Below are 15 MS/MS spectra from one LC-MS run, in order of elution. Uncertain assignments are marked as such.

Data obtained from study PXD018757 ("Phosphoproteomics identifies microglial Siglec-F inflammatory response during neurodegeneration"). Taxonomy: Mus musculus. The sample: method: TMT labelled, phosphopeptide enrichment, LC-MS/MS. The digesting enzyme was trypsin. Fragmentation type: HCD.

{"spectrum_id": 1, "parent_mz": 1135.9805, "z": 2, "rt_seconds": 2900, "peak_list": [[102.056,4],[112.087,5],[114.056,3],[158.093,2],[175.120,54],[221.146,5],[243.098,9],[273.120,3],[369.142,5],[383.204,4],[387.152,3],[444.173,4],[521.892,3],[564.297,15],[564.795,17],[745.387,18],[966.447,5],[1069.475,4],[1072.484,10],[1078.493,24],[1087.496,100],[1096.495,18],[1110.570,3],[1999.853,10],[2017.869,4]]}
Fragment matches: 175.120 [y1 +R]; 745.387 [y7]; 114.056 [b1 +(ac)-A]; 243.098 [b2 +E]; 387.152 [b4 +SG]; 444.173 [b5 +G]; 158.093 [y1-NH3]; 273.120 [y2-NH3]; 369.142 [b4-H2O]; 383.204 [int PER]; 102.056 [immonium E]; 112.087 [immonium R-NH3]
Call: (ac)-AESGGSSGSSQS(ph)PERPSSLADR (low, 60%) or (ac)-AESGGS(ph)SGSSQSPERPSSLADR (very low, 10%) or (ac)-AESGGSSGSS(ph)QSPERPSSLADR (very low, 5%) or (ac)-AESGGSSGS(ph)SQSPERPSSLADR (very low, 5%)

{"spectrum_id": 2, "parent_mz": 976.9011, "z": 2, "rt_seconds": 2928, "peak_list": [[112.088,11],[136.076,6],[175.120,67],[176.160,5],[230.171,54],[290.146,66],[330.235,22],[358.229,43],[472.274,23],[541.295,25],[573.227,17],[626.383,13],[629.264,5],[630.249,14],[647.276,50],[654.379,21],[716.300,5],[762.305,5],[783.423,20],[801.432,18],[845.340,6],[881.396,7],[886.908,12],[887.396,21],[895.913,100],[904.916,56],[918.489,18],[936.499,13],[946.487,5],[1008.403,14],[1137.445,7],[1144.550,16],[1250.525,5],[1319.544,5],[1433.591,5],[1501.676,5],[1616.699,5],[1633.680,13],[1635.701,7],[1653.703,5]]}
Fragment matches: 175.120 [y1 +R]; 290.146 [y2 +D]; 647.276 [y5 +QND]; 762.305 [y6 +D]; 358.229 [b1 +(tmt)-Q]; 472.274 [b2 +N]; 881.396 [b5 +S(ph)LE]; 629.264 [y5-H2O]; 630.249 [y5-NH3]; 845.340 [y7-CH4SO]; 1008.403 [y8-CH4SO]; 1137.445 [y9-CH4SO]; 1250.525 [y10-CH4SO]; 541.295 [b3-H3PO4]; 654.379 [b4-H3PO4]; 783.423 [b5-H3PO4]; 946.487 [b6-H3PO4]; 330.235 [a1]; 112.088 [immonium R-NH3]; 136.076 [immonium Y]; 230.171 [whole tag]
Call: (tmt)-QNS(ph)LEYM(ox)DQNDDR (very high, 99%)

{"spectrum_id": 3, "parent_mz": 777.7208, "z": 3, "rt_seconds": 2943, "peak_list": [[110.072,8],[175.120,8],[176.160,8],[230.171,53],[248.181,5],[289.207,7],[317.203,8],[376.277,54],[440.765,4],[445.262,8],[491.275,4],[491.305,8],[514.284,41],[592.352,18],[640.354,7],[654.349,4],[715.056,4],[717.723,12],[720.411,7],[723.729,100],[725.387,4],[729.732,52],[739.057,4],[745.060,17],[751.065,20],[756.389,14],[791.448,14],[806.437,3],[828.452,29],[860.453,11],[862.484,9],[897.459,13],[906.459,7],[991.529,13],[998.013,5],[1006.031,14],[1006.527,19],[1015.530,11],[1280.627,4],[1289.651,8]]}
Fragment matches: 376.277 [y1 +K(tmt)]; 491.305 [y2 +D]; 592.352 [y3 +T]; 720.411 [y4 +Q]; 791.448 [y5 +A]; 862.484 [y6 +A]; 991.529 [y7 +E]; 860.453 [y14++]; 317.203 [b1 +(tmt)-S]; 445.262 [b2 +Q]; 1289.651 [y11-CH4SO]; 828.452 [y14-CH4SO++]; 514.284 [b3-H3PO4]; 440.765 [b6-H3PO4++]; 289.207 [a1]; 745.060 [prec-H3PO4+++]; 756.389 [prec-CH4SO+++]; 230.171 [whole tag]
Call: (tmt)-SQS(ph)PLRGGM(ox)TEAAQTDK(tmt) (very high, 99%)

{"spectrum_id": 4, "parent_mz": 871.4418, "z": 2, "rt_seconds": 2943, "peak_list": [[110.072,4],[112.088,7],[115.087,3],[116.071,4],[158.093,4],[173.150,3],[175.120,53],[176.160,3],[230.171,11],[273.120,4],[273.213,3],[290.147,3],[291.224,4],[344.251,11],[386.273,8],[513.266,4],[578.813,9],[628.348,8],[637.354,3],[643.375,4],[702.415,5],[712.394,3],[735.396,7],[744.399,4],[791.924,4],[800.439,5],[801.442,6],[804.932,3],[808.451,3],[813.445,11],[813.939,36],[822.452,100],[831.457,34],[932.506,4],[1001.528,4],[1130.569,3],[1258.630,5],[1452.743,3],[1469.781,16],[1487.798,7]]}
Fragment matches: 175.120 [y1 +R]; 290.147 [y2 +D]; 702.415 [y6]; 831.457 [y7 +E]; 932.506 [y8 +T]; 386.273 [b1 +(tmt)-R]; 643.375 [b3 +QE]; 1452.743 [b10]; 158.093 [y1-NH3]; 273.120 [y2-NH3]; 1001.528 [y9-H3PO4]; 1130.569 [y10-H3PO4]; 1258.630 [y11-H3PO4]; 712.394 [b4-H3PO4]; 813.445 [b5-H3PO4]; 578.813 [b8-H3PO4++]; 628.348 [b9-H3PO4++]; 1469.781 [b11-H3PO4]; 735.396 [b11-H3PO4++]; 822.452 [prec-H3PO4++]; 112.088 [immonium R-NH3]; 230.171 [whole tag]
Call: (tmt)-RQES(ph)TETLVVDR (high, 90%) or (tmt)-RQEST(ph)ETLVVDR (very low, 5%)

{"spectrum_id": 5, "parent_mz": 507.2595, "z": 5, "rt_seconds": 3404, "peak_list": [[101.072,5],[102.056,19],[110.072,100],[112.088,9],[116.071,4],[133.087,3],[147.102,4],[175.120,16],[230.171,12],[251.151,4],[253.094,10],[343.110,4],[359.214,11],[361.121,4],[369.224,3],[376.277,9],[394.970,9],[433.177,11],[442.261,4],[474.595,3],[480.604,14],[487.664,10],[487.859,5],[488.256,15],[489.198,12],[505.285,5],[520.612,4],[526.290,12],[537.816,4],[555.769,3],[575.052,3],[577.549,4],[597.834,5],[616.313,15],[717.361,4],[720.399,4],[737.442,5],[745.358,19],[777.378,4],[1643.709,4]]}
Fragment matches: 175.120 [y1 +R]; 359.214 [b1 +(tmt)-E]; 488.256 [b2 +E]; 616.313 [b3 +Q]; 745.358 [b4 +E]; 555.769 [b7++ +LHD]; 537.816 [y7-H3PO4++]; 720.399 [y10-H3PO4++]; 717.361 [a4]; 487.664 [prec-H3PO4^5]; 251.151 [int LH]; 253.094 [int HD]; 101.072 [immonium Q]; 102.056 [immonium E]; 110.072 [immonium H]; 112.088 [immonium R-NH3]; 230.171 [whole tag]
Call: (tmt)-EEQELHDIHS(ph)TRSK(tmt)ER (very low, 35%) or (tmt)-EEQELHDIHSTRS(ph)K(tmt)ER (very low, 35%) or (tmt)-EEQELHDIHST(ph)RSK(tmt)ER (very low, 25%)

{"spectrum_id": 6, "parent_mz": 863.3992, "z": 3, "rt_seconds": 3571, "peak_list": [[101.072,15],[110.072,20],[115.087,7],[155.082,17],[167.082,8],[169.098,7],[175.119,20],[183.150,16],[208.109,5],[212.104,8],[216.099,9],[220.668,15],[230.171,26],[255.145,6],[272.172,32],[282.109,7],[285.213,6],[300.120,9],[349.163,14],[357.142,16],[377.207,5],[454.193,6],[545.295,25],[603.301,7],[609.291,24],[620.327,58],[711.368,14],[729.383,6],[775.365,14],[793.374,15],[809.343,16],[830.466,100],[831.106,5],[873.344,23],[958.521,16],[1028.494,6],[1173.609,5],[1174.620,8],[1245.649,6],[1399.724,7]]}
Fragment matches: 175.119 [y1 +R]; 272.172 [y2 +P]; 620.327 [y5 +PNH]; 830.466 [y7 +PL]; 958.521 [y8 +Q]; 1173.609 [y10 +SQ]; 377.207 [b1 +(tmt)-M(ox)]; 255.145 [y2-NH3]; 603.301 [y5-NH3]; 609.291 [b3-H3PO4]; 793.374 [b5-H3PO4]; 873.344 [b5-H2O]; 155.082 [int GP]; 169.098 [int PA]; 212.104 [int PN]; 216.099 [int SQ]; 282.109 [int PSD-H2O]; 300.120 [int PSD]; 349.163 [int PNH]; 357.142 [int PSDG]; 454.193 [int PSDGP]; 101.072 [immonium Q]; 110.072 [immonium H]; 230.171 [whole tag]; 1174.620 [y10 isotope]
Call: (tmt)-M(ox)YS(ph)PSPSDGPASQQPLPNHPR (high, 85%)

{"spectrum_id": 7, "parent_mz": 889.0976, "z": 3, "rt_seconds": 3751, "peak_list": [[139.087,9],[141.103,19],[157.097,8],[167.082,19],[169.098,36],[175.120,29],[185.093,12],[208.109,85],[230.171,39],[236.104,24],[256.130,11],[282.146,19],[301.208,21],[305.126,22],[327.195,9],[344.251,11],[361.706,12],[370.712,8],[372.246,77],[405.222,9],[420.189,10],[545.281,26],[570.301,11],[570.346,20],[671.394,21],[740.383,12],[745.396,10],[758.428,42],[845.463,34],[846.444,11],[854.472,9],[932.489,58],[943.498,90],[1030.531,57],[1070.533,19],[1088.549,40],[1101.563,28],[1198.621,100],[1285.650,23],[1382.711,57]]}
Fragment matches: 175.120 [y1 +R]; 545.281 [y5]; 745.396 [y7 +SL]; 846.444 [y8 +T]; 943.498 [y9 +P]; 1030.531 [y10 +S]; 1101.563 [y11 +A]; 1198.621 [y12 +P]; 1285.650 [y13 +S]; 1382.711 [y14 +P]; 740.383 [y15++ +P]; 301.208 [b1 +(tmt)-A]; 372.246 [b2 +A]; 570.346 [b4 +PT]; 671.394 [b5 +T]; 758.428 [b6 +S]; 845.463 [b7 +S]; 932.489 [b8 +S]; 1088.549 [b10-H3PO4]; 344.251 [a2]; 141.103 [int AP-CO]; 157.097 [int PS-CO]; 167.082 [int PS-H2O]; 169.098 [int AP]; 185.093 [int PS]; 256.130 [int SPA]; 282.146 [int PPS]; 230.171 [whole tag]
Call: (tmt)-AAPTTSSSSS(ph)PPSPASPTSLNQGAR (high, 85%) or (tmt)-AAPTTSSSS(ph)SPPSPASPTSLNQGAR (very low, 10%)

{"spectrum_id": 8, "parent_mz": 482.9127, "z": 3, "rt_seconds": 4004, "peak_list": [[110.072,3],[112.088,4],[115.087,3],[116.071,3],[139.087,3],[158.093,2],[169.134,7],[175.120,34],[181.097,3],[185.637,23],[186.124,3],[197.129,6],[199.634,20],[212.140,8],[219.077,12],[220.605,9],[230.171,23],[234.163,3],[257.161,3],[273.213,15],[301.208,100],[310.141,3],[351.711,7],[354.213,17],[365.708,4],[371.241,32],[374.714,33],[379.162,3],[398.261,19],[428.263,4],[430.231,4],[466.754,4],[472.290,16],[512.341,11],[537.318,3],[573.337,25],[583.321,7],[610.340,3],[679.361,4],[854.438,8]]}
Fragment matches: 175.120 [y1 +R]; 371.241 [y3 +PV]; 186.124 [y3++]; 472.290 [y4 +T]; 573.337 [y5 +T]; 301.208 [b1 +(tmt)-A]; 398.261 [b2 +P]; 610.340 [b4 +PD]; 158.093 [y1-NH3]; 257.161 [y2-NH3]; 354.213 [y3-NH3]; 854.438 [y8-H3PO4]; 679.361 [b5-H3PO4]; 273.213 [a1]; 169.134 [int PV-CO]; 197.129 [int PV]; 310.141 [int PPD]; 112.088 [immonium R-NH3]; 230.171 [whole tag]
Call: (tmt)-APPDS(ph)PTTPVR (very high, 98%)

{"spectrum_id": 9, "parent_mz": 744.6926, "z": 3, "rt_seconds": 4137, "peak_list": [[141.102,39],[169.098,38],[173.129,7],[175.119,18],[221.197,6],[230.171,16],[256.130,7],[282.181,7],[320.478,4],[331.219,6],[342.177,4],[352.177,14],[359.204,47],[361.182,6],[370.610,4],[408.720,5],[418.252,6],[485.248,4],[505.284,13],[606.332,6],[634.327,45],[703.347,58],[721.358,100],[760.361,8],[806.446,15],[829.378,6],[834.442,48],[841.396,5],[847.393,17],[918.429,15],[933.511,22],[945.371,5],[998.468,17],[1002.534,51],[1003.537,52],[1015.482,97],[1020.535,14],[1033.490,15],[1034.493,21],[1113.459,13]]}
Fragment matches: 175.119 [y1 +R]; 359.204 [y3 +PS]; 945.371 [y9]; 1113.459 [y11 +PA]; 331.219 [b1 +(tmt)-T]; 418.252 [b2 +S]; 505.284 [b3 +S]; 634.327 [b4 +E]; 721.358 [b5 +S]; 834.442 [b6 +I]; 933.511 [b7 +V]; 1020.535 [b8 +S]; 342.177 [y3-NH3]; 485.248 [y5-H3PO4]; 760.361 [y8-H3PO4]; 847.393 [y9-H3PO4]; 918.429 [y10-H3PO4]; 1015.482 [y11-H3PO4]; 703.347 [b5-H2O]; 1002.534 [b8-H2O]; 606.332 [a4]; 806.446 [a6]; 141.102 [int PA-CO]; 169.098 [int PA]; 256.130 [int PAS]; 230.171 [whole tag]; 1003.537 [b8-H2O isotope]
Call: (tmt)-TSSESIVSVPASSTSGS(ph)PSR (high, 85%) or (tmt)-TSSESIVSVPASSTS(ph)GSPSR (very low, 5%)

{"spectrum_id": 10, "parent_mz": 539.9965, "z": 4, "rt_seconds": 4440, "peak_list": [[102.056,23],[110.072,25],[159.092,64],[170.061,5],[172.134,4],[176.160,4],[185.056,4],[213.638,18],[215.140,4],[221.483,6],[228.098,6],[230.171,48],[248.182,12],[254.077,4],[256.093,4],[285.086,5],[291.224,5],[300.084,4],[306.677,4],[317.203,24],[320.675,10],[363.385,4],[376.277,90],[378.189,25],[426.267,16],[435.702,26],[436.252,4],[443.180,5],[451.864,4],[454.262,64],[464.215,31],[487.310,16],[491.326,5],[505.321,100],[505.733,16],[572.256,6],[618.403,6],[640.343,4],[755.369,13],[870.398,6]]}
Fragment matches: 376.277 [y1 +K(tmt)]; 505.321 [y2 +E]; 618.403 [y3 +L]; 317.203 [b1 +(tmt)-S]; 454.262 [b2 +H]; 640.343 [b3 +W]; 320.675 [b3++]; 755.369 [b4 +D]; 378.189 [b4++]; 870.398 [b5 +D]; 435.702 [b5++]; 464.215 [b6++ +G]; 487.310 [y2-H2O]; 436.252 [b2-H2O]; 505.733 [b7-H3PO4++]; 426.267 [a2]; 102.056 [immonium E]; 110.072 [immonium H]; 159.092 [immonium W]; 230.171 [whole tag]
Call: (tmt)-SHWDDGT(ph)NDSDLEK(tmt) (moderate, 70%) or (tmt)-SHWDDGTNDS(ph)DLEK(tmt) (very low, 30%)

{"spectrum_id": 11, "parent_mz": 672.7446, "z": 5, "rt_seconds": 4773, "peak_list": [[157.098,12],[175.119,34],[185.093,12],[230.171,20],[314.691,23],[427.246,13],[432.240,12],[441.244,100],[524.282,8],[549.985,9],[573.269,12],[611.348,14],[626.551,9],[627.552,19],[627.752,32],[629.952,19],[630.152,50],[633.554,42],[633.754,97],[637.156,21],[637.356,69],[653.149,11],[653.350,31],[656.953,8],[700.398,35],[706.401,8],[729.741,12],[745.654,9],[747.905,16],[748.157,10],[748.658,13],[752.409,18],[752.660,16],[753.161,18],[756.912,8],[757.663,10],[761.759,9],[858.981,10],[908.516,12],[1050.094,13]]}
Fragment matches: 175.119 [y1 +R]; 549.985 [y9+++]; 314.691 [b5++]; 858.981 [y10-H3PO4++]; 908.516 [y11-H3PO4++]; 1050.094 [y14-H3PO4++]; 611.348 [b5-NH3]; 441.244 [b8-H3PO4++]; 573.269 [b10-H2O++]; 653.149 [prec-H3PO4^5]; 230.171 [whole tag]; 653.350 [prec-H3PO4^5 isotope]
Call: (tmt)-AGGGRPSS(ph)PSPSVVS(ph)EK(tmt)EK(tmt)EELER (moderate, 65%) or (tmt)-AGGGRPSS(ph)PS(ph)PSVVSEK(tmt)EK(tmt)EELER (very low, 10%) or (tmt)-AGGGRPS(ph)SPSPSVVS(ph)EK(tmt)EK(tmt)EELER (very low, 5%)

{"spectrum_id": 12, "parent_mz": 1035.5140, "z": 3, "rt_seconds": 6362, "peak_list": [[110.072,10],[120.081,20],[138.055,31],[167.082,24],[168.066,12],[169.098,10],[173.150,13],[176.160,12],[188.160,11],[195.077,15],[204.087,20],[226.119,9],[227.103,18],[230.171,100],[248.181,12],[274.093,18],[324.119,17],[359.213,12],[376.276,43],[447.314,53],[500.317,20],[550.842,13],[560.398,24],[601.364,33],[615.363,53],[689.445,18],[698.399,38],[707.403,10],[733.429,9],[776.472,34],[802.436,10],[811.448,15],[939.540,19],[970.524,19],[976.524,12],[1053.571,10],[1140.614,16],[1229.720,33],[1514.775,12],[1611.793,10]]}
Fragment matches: 376.276 [y1 +K(tmt)]; 447.314 [y2 +A]; 560.398 [y3 +I]; 689.445 [y4 +E]; 776.472 [y5 +S]; 939.540 [y6 +Y]; 1053.571 [y7 +N]; 1140.614 [y8 +S]; 359.213 [b1 +(tmt)-E]; 500.317 [b5-H3PO4++]; 550.842 [b6-H3PO4++]; 1229.720 [b7-H3PO4]; 615.363 [b7-H3PO4++]; 227.103 [int EP]; 120.081 [immonium F]; 230.171 [whole tag]
Call: (tmt)-ETK(tmt)LS(ph)TEPS(ph)PEFSNYSEIAK(tmt) (low, 60%) or (tmt)-ET(ph)K(tmt)LSTEPS(ph)PEFSNYSEIAK(tmt) (very low, 20%) or (tmt)-ETK(tmt)LS(ph)TEPSPEFS(ph)NYSEIAK(tmt) (very low, 10%)

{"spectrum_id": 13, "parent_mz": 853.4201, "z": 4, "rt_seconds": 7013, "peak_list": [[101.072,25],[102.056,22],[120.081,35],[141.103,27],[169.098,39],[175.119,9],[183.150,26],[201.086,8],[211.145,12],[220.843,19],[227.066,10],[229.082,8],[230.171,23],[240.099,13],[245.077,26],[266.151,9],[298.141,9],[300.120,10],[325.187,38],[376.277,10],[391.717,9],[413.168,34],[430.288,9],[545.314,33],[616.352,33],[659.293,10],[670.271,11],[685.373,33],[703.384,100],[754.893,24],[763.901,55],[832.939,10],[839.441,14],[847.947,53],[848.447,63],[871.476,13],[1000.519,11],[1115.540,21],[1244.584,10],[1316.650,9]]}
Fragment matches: 175.119 [y1 +R]; 430.288 [b2 +(tmt)-LS]; 545.314 [b3 +D]; 616.352 [b4 +A]; 703.384 [b5 +S]; 871.476 [b7 +PA]; 1000.519 [b8 +E]; 1115.540 [b9 +D]; 1244.584 [b10 +E]; 1316.650 [y12-H3PO4]; 763.901 [y14-H3PO4++]; 847.947 [y16-H3PO4++]; 685.373 [b5-H2O]; 141.103 [int PA-CO]; 169.098 [int PA]; 183.150 [int PL-CO]; 201.086 [int AE]; 211.145 [int PL]; 227.066 [int ED-H2O]; 245.077 [int ED]; 266.151 [int PAP]; 298.141 [int PAE]; 325.187 [int PLN]; 413.168 [int PAED]; 670.271 [int PAEDEQ]; 101.072 [immonium Q]; 102.056 [immonium E]; 120.081 [immonium F]; 230.171 [whole tag]; 848.447 [y16-H3PO4++ isotope]
Call: (tmt)-LSDASPAEDEQFVPAPLNVAETSSS(ph)VRER (very low, 25%) or (tmt)-LSDASPAEDEQFVPAPLNVAETSS(ph)SVRER (very low, 25%) or (tmt)-LSDASPAEDEQFVPAPLNVAETS(ph)SSVRER (very low, 20%) or (tmt)-LSDASPAEDEQFVPAPLNVAET(ph)SSSVRER (very low, 15%)

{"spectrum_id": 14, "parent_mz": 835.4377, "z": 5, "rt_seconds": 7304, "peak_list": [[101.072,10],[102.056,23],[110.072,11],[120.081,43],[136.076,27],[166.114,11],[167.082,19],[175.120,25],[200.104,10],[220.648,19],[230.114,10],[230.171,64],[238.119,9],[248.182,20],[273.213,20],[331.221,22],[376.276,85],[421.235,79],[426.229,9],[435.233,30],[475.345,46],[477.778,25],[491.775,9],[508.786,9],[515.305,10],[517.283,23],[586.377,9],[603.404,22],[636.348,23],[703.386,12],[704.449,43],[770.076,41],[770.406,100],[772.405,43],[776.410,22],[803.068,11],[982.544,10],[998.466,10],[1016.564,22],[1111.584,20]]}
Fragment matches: 376.276 [y1 +K(tmt)]; 475.345 [y2 +V]; 603.404 [y3 +Q]; 704.449 [y4 +T]; 331.221 [b1 +(tmt)-T]; 517.283 [b3 +AD]; 703.386 [b5 +SV]; 586.377 [y3-NH3]; 772.405 [b6-H3PO4]; 982.544 [b8-H3PO4]; 1111.584 [b9-H3PO4]; 200.104 [int GAA]; 101.072 [immonium Q]; 102.056 [immonium E]; 120.081 [immonium F]; 230.171 [whole tag]
Call: (tmt)-TADSVS(ph)PLEPPTK(tmt)DTFPSAFASGAAQQTQTQVK(tmt) (high, 90%)

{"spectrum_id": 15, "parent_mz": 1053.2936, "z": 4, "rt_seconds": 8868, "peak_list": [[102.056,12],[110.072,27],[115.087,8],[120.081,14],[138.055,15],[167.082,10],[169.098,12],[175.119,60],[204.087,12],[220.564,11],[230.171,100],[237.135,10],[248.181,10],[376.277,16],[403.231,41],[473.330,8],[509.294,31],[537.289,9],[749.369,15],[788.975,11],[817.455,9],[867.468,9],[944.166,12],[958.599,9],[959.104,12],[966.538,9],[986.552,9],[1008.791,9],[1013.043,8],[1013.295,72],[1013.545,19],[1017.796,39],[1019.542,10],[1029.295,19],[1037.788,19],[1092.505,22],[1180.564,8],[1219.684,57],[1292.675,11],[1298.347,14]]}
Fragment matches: 175.119 [y1 +R]; 403.231 [y3 +ID]; 867.468 [y7]; 966.538 [y8 +V]; 1219.684 [y11 +PGV]; 788.975 [y12++ +K(tmt)]; 958.599 [y15++ +LIL]; 102.056 [immonium E]; 110.072 [immonium H]; 230.171 [whole tag]; 959.104 [y15++ isotope]
Call: (tmt)-GSY(ph)M(ox)EVEDNRSQVETEDLILK(tmt)PGVVHVIDIDR (very low, 30%) or (tmt)-GSYM(ox)EVEDNRS(ph)QVETEDLILK(tmt)PGVVHVIDIDR (very low, 10%) or (tmt)-GS(ph)YM(ox)EVEDNRSQVETEDLILK(tmt)PGVVHVIDIDR (very low, 10%) or (tmt)-GSYM(ox)EVEDNRSQVET(ph)EDLILK(tmt)PGVVHVIDIDR (very low, 5%)